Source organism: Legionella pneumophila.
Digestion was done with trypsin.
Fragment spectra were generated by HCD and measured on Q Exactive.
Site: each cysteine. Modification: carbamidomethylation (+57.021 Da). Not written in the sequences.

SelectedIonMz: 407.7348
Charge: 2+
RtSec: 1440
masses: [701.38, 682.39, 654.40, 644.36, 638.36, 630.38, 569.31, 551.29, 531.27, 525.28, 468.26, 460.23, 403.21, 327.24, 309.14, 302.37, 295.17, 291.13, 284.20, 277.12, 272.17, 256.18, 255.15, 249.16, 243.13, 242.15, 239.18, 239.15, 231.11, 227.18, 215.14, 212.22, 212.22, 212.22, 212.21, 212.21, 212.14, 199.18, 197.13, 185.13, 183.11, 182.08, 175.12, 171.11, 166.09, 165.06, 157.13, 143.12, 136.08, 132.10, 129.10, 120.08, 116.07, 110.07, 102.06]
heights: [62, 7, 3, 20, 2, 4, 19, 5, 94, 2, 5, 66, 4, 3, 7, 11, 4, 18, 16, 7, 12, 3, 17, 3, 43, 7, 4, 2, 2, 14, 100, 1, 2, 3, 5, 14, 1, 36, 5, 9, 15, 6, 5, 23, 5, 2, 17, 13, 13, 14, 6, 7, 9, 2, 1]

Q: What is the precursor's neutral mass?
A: Multiplying (m/z − 1.00728) by 2 gives a neutral mass of 813.455 Da.

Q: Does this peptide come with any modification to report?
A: No, none to report.

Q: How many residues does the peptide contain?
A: Residue count: 8.

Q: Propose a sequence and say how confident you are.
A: LGLAGMPR
Assignment confidence: high

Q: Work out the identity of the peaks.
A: 175.12 -> y1, 272.17 -> y2, 403.21 -> y3, 460.23 -> y4, 531.27 -> y5, 644.36 -> y6, 701.38 -> y7, 171.11 -> b2, 284.20 -> b3, 255.15 -> y2-NH3, 143.12 -> a2, 157.13 -> internal LA-CO, 185.13 -> internal LA, 242.15 -> internal GLA